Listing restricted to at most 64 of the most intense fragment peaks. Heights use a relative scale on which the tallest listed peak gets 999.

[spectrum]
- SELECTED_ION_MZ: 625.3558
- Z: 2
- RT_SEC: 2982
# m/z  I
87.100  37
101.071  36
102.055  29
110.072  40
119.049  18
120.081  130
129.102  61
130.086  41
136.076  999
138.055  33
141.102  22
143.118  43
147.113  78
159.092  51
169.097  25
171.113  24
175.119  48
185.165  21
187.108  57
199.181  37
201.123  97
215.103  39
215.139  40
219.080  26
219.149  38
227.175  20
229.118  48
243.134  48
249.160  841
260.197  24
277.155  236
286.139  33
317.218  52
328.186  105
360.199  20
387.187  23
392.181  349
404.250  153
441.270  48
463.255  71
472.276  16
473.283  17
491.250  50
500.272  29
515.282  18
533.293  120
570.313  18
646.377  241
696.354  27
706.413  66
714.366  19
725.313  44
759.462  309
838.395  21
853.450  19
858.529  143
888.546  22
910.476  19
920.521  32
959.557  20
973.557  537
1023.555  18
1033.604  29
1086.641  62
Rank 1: YLDVIIESGIK, probability 99%
Modified residues: none; Error: +0.4 ppm; Matched intensity: 84%; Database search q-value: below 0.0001; Species: Cupriavidus necator; Neutral mass: 1248.697 Da
Ions assigned:
102.055: imm(E)
129.102: y1-H2O
130.086: y1-NH3
136.076: imm(Y)
143.118: internal GI-CO
147.113: y1
171.113: internal GI
187.108: internal DV-CO
199.181: internal II-CO
201.123: internal LD-CO
215.103: internal DV
215.139: internal IE-CO
227.175: internal II
229.118: internal LD
243.134: internal IE
249.160: a2
260.197: y2
277.155: b2
317.218: y3
328.186: internal LDV
387.187: internal IESG
392.181: b3
404.250: y4
441.270: internal LDVI
463.255: a4
491.250: b4
515.282: y5-H2O
533.293: y5
646.377: y6
759.462: y7
858.529: y8
973.557: y9
1086.641: y10

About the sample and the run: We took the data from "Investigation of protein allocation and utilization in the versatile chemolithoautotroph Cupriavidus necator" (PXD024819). Sample from Cupriavidus necator H16. Recorded for this sample: strain: H16 (DSM 428); genome: GCA_000009285.2; material: whole cells; setting: chemostat steady state; medium: minimal medium, ammonium limitation (fructose carbon source); dilution rate: 0.20 per hour. The peptides result from digestion with trypsin. The fragmentation method was HCD, and the measurements were made on Q Exactive HF.